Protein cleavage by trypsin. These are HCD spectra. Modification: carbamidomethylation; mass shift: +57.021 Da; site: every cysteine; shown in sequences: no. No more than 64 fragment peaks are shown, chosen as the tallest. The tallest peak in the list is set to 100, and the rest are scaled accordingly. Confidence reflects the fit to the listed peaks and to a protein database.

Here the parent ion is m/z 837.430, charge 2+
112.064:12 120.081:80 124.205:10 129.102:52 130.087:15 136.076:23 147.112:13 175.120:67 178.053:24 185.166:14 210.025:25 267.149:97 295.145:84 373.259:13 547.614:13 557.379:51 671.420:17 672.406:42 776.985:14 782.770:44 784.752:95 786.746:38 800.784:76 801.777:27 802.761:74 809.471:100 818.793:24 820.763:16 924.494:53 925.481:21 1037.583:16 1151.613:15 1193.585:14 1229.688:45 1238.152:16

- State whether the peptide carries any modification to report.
  Yes, namely deamidation on N7.

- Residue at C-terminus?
  Arginine (R)

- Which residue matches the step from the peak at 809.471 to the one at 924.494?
  The residue matching the gap of 115.023 is asparagine (N) with deamidation, residue mass 115.027.

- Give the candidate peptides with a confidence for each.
  FFVENLN(+0.98)HDAIVVR
Conf.: probable, 90%

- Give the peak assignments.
  imm F	120.081
y1	175.120
a2	267.149
b2	295.145
y3	373.259
y5	557.379
y6	672.406
y7	809.471
y8	924.494
y9	1037.583
y10	1151.613